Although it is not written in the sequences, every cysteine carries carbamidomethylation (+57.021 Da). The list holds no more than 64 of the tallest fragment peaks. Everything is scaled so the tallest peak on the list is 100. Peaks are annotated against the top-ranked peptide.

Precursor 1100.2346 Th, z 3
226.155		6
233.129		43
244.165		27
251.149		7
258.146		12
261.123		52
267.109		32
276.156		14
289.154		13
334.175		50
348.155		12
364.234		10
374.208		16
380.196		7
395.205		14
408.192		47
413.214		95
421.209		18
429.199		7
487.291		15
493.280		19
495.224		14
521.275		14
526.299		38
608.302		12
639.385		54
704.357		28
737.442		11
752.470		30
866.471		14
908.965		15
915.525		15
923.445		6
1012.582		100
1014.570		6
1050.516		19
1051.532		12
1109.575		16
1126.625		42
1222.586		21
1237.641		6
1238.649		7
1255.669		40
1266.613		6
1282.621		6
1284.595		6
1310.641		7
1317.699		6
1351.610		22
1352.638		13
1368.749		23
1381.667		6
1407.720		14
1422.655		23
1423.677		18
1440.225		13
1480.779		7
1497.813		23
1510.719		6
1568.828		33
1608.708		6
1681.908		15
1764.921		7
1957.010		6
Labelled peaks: 276.156 = y2 +EK, 413.214 = y3 +H, 526.299 = y4 +I, 639.385 = y5 +L, 752.470 = y6 +I, 915.525 = y7 +Y, 1012.582 = y8 +P, 1126.625 = y9 +N, 1255.669 = y10 +E, 1368.749 = y11 +L, 1497.813 = y12 +E, 1568.828 = y13 +A, 1681.908 = y14 +I, 334.175 = b3 +GYL, 421.209 = b4 +S, 258.146 = y2-H2O, 395.205 = y3-H2O, 1237.641 = y10-H2O, 1238.649 = y10-NH3, 1480.779 = y12-NH3, 233.129 = int(PY-CO), 251.149 = int(IH), 261.123 = int(PY), 267.109 = int(HE), 348.155 = int(SPY), 364.234 = int(LIH), 374.208 = int(PYI), 380.196 = int(IHE), 408.192 = int(PYF), 487.291 = int(PYIL), 493.280 = int(LIHE), 495.224 = int(SPYF), 521.275 = int(PYFI)
Leading candidate: GYLSPYFITNADKM(ox)IAELENPYILIHEK
Probability: 0.90
Monoisotopic mass: 3297.6632 Da; From protein: Chaperonin GroEL (groEL, A0A1I7MYD5); Location: 197-224; Measured neutral mass: 3297.682 Da

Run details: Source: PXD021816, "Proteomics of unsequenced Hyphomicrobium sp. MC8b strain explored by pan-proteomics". Sample species: Hyphomicrobium sp. MC8b. Sample conditions: strain: MC8b; material: cells; medium: mineral minimal medium; time: exponential phase; genome: PRJEB40967. Digestion was done with trypsin. Recorded on Q Exactive HF.